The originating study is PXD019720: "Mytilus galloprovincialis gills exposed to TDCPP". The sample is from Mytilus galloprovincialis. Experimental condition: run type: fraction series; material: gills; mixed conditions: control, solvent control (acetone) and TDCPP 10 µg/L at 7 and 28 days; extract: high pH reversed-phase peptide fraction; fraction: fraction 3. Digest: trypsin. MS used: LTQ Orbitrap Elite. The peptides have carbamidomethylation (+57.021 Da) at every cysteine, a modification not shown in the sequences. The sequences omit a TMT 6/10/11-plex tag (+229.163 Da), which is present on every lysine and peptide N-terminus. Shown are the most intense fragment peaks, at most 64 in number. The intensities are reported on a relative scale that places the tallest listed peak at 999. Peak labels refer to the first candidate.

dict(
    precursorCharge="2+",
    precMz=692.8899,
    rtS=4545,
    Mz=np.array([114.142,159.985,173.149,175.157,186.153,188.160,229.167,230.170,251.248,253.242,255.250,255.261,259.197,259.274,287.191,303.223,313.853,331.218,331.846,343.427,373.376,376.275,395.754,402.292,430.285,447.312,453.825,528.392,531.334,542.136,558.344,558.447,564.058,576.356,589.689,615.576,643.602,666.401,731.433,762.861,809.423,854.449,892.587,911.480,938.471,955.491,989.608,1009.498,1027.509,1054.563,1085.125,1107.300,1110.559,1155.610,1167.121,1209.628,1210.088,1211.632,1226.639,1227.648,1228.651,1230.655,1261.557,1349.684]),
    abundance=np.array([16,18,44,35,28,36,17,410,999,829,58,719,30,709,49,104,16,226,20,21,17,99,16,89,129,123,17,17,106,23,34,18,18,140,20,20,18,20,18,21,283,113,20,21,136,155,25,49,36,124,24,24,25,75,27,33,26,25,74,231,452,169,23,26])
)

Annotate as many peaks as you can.
ion	m/z
y1	376.28
y2	447.31
y3	576.36
y5	854.45
y6	955.49
y7	1054.56
b1	331.22
b2	430.29
b3	531.33
b5	809.42
b6	938.47
b7	1009.50
y3-H2O	558.34
a1	303.22
a2	402.29
cleaved tag	230.17

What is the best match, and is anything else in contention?
#1 TVTYDEAK | 99%

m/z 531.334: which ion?
The ion at m/z 531.334 is b3, corresponding to the first 3 residues (TVT), charge 1+.

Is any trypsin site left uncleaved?
No missed cleavages.

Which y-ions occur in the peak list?
y1, y2, y3, y5, y6 and y7.

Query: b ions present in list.
b1, b2, b3, b5, b6 and b7.